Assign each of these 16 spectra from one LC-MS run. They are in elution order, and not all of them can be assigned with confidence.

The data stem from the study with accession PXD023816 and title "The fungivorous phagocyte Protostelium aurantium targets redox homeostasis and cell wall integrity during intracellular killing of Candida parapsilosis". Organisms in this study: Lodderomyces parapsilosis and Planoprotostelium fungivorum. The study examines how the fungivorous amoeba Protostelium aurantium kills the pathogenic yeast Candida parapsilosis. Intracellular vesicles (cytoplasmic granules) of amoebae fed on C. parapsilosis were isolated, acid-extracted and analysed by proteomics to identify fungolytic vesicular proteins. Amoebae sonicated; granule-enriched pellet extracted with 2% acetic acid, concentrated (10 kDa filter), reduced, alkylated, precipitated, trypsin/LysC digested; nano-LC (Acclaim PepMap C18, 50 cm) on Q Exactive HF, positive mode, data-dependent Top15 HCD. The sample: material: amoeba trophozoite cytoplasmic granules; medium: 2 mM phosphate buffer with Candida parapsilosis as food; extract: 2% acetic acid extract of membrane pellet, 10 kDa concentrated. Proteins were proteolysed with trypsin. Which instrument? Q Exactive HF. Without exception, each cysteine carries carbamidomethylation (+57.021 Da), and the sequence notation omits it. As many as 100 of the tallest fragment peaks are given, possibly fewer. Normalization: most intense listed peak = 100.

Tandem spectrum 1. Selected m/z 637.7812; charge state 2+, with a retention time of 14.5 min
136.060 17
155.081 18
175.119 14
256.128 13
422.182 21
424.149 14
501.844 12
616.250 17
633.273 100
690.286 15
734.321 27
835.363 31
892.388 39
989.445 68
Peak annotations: PG internal (155.081); y1 (175.119); PGT internal (256.128); y3 (422.182); y5-17 (616.250); y5 (633.273); y6 (734.321); y7 (835.363); y8 (892.388); y9 (989.445)
Best hit: NGNPGTTPNSCR
Confidence: 99%

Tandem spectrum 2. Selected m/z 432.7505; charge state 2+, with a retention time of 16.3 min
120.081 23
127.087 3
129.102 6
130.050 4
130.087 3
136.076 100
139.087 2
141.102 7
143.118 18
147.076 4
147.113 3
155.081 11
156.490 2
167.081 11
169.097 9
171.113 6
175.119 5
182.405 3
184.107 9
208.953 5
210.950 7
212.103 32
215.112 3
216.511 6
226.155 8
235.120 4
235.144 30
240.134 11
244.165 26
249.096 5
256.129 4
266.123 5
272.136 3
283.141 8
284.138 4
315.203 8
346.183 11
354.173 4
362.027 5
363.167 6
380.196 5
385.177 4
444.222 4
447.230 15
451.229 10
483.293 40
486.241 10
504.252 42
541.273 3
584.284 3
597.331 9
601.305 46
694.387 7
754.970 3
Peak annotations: y1-18 (129.102); y1-17 (130.087); a2 (143.118); y1 (147.113); b2 (171.113); y2-18 (226.155); y2 (244.165); y3 (315.203); y5 (483.293); y6 (597.331); y7 (694.387)
Best hit: VAPNPAAPK
Confidence: 99%

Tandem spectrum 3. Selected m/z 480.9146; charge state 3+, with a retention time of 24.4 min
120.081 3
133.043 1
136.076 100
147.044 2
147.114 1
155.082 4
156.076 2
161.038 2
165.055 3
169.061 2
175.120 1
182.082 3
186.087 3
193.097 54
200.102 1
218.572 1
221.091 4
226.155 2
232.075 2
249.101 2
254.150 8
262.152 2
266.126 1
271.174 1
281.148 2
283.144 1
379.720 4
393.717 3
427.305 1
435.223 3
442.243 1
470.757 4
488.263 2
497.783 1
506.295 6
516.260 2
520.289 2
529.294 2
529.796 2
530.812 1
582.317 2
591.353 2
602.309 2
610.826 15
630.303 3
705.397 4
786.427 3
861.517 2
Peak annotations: y1 (175.120); b2 (200.102)
Best hit: AQAQAQAQAQAQAR
Confidence: 45%

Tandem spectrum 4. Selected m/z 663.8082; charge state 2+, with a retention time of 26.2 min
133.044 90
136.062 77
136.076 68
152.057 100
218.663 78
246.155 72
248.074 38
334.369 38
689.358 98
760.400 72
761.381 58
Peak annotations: imm. C(cam) (133.044); imm. Y (136.076); y2 (246.155); y7 (689.358); y8 (760.400)
Best hit: VGCSYAGVSAEAR
Confidence: 90%

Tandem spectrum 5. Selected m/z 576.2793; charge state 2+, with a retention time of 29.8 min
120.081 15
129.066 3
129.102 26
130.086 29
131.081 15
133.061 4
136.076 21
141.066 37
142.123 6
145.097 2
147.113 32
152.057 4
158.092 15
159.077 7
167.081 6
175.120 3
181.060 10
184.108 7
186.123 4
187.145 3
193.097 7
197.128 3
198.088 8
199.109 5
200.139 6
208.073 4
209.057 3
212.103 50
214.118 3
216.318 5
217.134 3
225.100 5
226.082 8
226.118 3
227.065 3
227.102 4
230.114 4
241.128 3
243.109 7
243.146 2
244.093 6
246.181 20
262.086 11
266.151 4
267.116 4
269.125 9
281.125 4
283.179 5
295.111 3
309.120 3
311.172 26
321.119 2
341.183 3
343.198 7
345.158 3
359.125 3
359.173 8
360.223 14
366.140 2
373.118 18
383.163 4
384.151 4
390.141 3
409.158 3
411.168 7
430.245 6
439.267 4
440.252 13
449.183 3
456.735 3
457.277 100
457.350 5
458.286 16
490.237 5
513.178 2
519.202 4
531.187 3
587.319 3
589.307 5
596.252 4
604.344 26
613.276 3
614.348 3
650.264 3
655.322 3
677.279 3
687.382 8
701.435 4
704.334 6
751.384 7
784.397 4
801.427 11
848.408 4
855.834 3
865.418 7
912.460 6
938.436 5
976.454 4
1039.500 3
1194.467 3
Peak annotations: imm. F (120.081); y1-18 (129.102); y1-17 (130.086); a2 (131.081); b2-18 (141.066); y1 (147.113); b2 (159.077); PN-28 internal (184.108); NV-28 internal (186.123); PN internal (212.103); NV internal (214.118); TQ internal (230.114); QN internal (243.109); y2 (246.181); NM[+15.9949] internal (262.086); M[+15.9949]F-28 internal (267.116); b3-18 (269.125); M[+15.9949]F internal (295.111); PNV internal (311.172); y3-17 (343.198); FPN internal (359.173); y3 (360.223); b4-18 (383.163); b4-17 (384.151); QNM[+15.9949] internal (390.141); y4-18 (439.267); y4-17 (440.252); y4 (457.277); b5-17 (531.187); y5-17 (587.319); y5 (604.344); b6-18 (677.279); y6-64 (687.382); y6 (751.384); y7-64 (801.427); y7 (865.418); y8-17 (976.454)
Best hit: GTQNM[+15.9949]FPNVK
Confidence: 99%
Likely interfering peptide: LTSFDVSNNR (2+, m/z 576.79): y1 (175.120); y4 (490.237); y5 (589.307); y6 (704.334); y8 (938.436)

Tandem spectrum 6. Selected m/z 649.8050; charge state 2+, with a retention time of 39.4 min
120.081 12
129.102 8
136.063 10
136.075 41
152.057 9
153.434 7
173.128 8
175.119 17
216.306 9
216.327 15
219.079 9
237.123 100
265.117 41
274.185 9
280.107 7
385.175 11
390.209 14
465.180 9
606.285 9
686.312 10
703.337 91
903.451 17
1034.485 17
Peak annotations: imm. Y (136.075); y1 (175.119); MS internal (219.079); a2 (237.123); b2 (265.117); y4 (390.209); b4-18 (465.180); y6 (606.285); y7-17 (686.312); y7 (703.337); y9 (903.451); y10 (1034.485)
Best hit: TYMSLPSEASGR
Confidence: 99%

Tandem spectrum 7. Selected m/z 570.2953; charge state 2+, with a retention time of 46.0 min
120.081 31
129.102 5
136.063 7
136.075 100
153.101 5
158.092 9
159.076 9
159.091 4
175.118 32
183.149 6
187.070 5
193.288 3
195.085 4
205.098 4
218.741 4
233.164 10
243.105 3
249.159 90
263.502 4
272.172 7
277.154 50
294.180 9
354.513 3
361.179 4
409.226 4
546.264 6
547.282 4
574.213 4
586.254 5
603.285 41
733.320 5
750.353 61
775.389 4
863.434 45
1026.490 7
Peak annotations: imm. F (120.081); imm. Y (136.075); y1-17 (158.092); GE-28 internal (159.076); y1 (175.118); GE internal (187.070); FG internal (205.098); a2 (249.159); b2 (277.154); y3 (361.179); y5 (546.264); y6-17 (586.254); y6 (603.285); y7-17 (733.320); y7 (750.353); y8 (863.434); y9 (1026.490)
Best hit: IYIFGGQGER
Confidence: 99%

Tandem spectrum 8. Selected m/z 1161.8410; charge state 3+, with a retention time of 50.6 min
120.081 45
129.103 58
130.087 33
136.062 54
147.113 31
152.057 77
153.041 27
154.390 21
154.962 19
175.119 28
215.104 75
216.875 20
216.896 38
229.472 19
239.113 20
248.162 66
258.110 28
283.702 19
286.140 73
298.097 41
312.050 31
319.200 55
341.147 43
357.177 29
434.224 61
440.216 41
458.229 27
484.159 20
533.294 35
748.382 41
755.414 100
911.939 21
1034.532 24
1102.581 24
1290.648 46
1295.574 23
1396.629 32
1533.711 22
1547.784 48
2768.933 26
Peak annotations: imm. F (120.081); y1-18 (129.103); y1-17 (130.087); y1 (147.113); b2 (215.104); HT internal (239.113); y2 (248.162); DAA internal (258.110); b3 (286.140); CH internal (298.097); y3 (319.200); b4 (357.177); y4 (434.224); b5-18 (440.216); b5 (458.229); y5 (533.294); y7 (748.382); y12 (1295.574); y13 (1396.629); b14 (1533.711)
Best hit: VDAATLTACHNMFTSAVCHTSSEDESQVDATK
Confidence: 90%

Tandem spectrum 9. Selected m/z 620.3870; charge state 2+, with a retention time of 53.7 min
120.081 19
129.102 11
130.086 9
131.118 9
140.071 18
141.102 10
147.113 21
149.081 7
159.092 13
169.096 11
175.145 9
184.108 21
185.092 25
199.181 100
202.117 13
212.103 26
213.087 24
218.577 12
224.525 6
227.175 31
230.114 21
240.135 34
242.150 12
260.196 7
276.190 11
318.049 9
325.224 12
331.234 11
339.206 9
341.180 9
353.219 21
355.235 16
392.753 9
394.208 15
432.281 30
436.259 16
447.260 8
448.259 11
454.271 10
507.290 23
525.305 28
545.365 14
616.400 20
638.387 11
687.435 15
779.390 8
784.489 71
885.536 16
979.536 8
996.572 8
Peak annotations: y1-18 (129.102); y1-17 (130.086); PA-28 internal (141.102); y1 (147.113); PA internal (169.096); a2 (199.181); QT-28 internal (202.117); QT-18 internal (212.103); b2 (227.175); QT internal (230.114); PAA internal (240.135); LQ internal (242.150); y2 (260.196); y3 (331.234); TPAA internal (341.180); PAAL internal (353.219); b3 (355.235); y8^2 (392.753); y4 (432.281); PAALTA internal (525.305); y5 (545.365); y6 (616.400); y7 (687.435); y8 (784.489); y9 (885.536); y10-17 (996.572)
Best hit: LLQTPAALTALK
Confidence: 99%

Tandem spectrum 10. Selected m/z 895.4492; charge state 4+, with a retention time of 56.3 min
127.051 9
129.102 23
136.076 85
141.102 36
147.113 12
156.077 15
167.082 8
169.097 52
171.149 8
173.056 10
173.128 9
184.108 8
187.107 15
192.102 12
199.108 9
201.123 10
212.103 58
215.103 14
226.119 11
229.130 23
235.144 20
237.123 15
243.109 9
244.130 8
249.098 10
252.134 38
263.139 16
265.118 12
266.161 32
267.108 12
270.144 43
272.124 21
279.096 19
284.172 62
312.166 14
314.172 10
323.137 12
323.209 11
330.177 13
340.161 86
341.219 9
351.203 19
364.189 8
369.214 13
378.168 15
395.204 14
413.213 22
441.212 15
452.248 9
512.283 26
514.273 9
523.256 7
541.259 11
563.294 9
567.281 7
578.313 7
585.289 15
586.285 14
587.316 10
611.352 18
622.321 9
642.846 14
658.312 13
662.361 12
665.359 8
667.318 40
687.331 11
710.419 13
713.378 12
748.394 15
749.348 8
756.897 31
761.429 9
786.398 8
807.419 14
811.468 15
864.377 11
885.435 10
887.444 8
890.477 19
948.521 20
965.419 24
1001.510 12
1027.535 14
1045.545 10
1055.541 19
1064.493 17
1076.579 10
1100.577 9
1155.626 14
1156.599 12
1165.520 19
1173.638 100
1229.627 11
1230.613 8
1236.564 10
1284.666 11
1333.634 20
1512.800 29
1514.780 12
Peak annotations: y1-18 (129.102); imm. Y (136.076); y1 (147.113); b2 (173.056); PGA internal (226.119); a3 (244.130); PAT-18 internal (252.134); y2-18 (266.161); PAT internal (270.144); b3 (272.124); y2 (284.172); DVV internal (314.172); PNQ internal (340.161); VYT internal (364.189); VPAT internal (369.214); YDV internal (378.168); y3-18 (395.204); y3 (413.213); TPNQ internal (441.212); y4 (512.283); b6-18 (523.256); b6 (541.259); PGAHTV internal (563.294); y11-18^2 (578.313); PATVTD internal (585.289); y11^2 (587.316); y5 (611.352); b7-18 (622.321); y12-17^2 (642.846); y6 (710.419); y14-17^2 (748.394); y14^2 (756.897); y15^2 (807.419); y7 (811.468); y8 (948.521); y19^2 (1045.545); y10 (1076.579); y11-18 (1155.626); y11-17 (1156.599); y11 (1173.638); y12-17 (1284.666); y14 (1512.800)
Best hit: GDVPATVTDKGDGLYDVVYTPNQPGAHTVVVEHK
Confidence: 90%

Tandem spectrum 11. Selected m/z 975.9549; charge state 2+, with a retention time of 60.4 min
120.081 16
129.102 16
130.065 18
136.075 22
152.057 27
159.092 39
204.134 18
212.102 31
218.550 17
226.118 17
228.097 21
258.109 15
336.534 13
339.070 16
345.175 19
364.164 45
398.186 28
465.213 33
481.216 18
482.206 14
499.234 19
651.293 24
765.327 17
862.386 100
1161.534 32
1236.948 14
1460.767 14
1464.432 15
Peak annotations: y1-18 (129.102); imm. W (159.092); y2 (204.134); PN internal (212.102); b3-18 (226.118); AGE internal (258.109); b4 (345.175); y3 (364.164); y4 (465.213); y5 (651.293); y6 (765.327); y7 (862.386); y10 (1161.534)
Best hit: GSVTSWTAGELPNWTCGK
Confidence: 90%

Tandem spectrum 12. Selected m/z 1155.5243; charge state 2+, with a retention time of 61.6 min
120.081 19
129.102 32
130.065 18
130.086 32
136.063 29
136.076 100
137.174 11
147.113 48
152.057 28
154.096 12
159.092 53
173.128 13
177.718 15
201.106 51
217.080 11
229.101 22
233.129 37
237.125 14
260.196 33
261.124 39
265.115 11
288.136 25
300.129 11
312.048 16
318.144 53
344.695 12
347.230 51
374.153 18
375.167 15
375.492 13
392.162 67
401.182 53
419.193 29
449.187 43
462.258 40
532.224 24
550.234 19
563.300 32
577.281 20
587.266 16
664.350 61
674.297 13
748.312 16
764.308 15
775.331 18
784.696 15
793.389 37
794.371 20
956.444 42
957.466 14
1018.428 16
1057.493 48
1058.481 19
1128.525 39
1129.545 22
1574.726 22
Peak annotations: imm. F (120.081); y1-18 (129.102); y1-17 (130.086); imm. Y (136.076); y1 (147.113); imm. W (159.092); a2 (201.106); TD internal (217.080); b2 (229.101); PY-28 internal (233.129); y2 (260.196); PY internal (261.124); GNQ internal (300.129); PYG internal (318.144); y3 (347.230); b3-18 (374.153); b3 (392.162); PYGT internal (419.193); b4 (449.187); y4 (462.258); b5-18 (532.224); b5 (550.234); y5 (563.300); y6 (664.350); b7-18 (775.331); y7 (793.389); y8 (956.444); b9-17 (1018.428); y9 (1057.493); y10 (1128.525); y14 (1574.726)
Best hit: MPYGTWGNQFATYETTDSIK
Confidence: 99%

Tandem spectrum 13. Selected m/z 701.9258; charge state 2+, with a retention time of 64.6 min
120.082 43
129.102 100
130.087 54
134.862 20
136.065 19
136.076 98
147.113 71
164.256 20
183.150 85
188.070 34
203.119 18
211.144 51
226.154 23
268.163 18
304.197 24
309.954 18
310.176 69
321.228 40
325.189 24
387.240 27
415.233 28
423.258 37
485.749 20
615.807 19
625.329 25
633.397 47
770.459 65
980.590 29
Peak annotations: imm. F (120.082); y1-18 (129.102); y1-17 (130.087); imm. Y (136.076); y1 (147.113); PL-28 internal (183.150); PL internal (211.144); b2 (226.154); PLG internal (268.163); y2 (310.176); b3-18 (321.228); INP internal (325.189); PLGF internal (415.233); y3 (423.258); y5 (633.397); b7 (770.459); b9 (980.590)
Best hit: KPLGFINPLLYK
Confidence: 90%

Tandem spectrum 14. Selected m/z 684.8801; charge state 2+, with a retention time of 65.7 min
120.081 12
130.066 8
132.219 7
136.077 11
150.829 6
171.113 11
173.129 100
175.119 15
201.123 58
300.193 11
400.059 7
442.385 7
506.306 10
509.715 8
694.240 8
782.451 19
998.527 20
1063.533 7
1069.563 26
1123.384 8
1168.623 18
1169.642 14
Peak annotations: imm. F (120.081); imm. Y (136.077); VA internal (171.113); a2 (173.129); y1 (175.119); b2 (201.123); b3 (300.193); y4 (506.306); y6 (782.451); y8 (998.527); y9 (1069.563); y10 (1168.623)
Best hit: TVVASEYIALFR
Confidence: 99%

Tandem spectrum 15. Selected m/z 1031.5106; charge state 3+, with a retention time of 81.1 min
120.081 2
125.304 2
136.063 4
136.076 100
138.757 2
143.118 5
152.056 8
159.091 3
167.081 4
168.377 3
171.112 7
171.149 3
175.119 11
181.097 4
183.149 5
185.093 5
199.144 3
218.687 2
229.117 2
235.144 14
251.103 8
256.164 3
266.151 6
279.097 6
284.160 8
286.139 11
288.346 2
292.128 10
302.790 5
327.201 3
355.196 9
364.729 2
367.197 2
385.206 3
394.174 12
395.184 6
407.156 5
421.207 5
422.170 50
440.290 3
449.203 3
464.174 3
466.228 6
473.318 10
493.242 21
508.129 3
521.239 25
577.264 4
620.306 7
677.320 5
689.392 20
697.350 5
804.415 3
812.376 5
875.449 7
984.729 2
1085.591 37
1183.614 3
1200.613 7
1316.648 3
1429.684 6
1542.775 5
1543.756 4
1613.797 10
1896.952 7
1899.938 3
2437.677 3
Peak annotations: imm. F (120.081); imm. Y (136.076); GL-28 internal (143.118); PS-18 internal (167.081); GL internal (171.112); VV-28 internal (171.149); y1 (175.119); PS internal (185.093); VV internal (199.144); LD internal (229.117); DY-28 internal (251.103); VVG internal (256.164); PSV-18 internal (266.151); DY internal (279.097); PSV internal (284.160); GLD internal (286.139); YQ internal (292.128); PSVA internal (355.196); VGLD internal (385.206); a3 (394.174); DYQ internal (407.156); b3 (422.170); GLDY internal (449.203); y4 (473.318); a4 (493.242); b4 (521.239); b5 (620.306); b6 (677.320); y6 (689.392); y7 (804.415); y8 (875.449); y10 (1085.591); y11 (1200.613); y13 (1429.684); y14 (1542.775); y15 (1613.797); y18 (1896.952)
Best hit: [-17.0265]-QFYVVGLDYQPSVALNDDPIADSEGLKR
Confidence: 99%

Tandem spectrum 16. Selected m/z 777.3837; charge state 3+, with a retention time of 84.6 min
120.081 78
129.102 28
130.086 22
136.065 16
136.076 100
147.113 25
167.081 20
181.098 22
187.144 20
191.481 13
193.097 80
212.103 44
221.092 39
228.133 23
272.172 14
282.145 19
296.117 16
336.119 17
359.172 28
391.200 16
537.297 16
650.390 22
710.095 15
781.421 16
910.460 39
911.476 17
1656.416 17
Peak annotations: imm. F (120.081); y1-18 (129.102); y1-17 (130.086); imm. Y (136.076); y1 (147.113); a2 (193.097); PN internal (212.103); b2 (221.092); LN internal (228.133); b3 (336.119); PNF internal (359.172); LNY internal (391.200); y4 (537.297); y5 (650.390); y6 (781.421); y7 (910.460)
Best hit: GYDPTTGLGTPNFVEMLNYIK
Confidence: 90%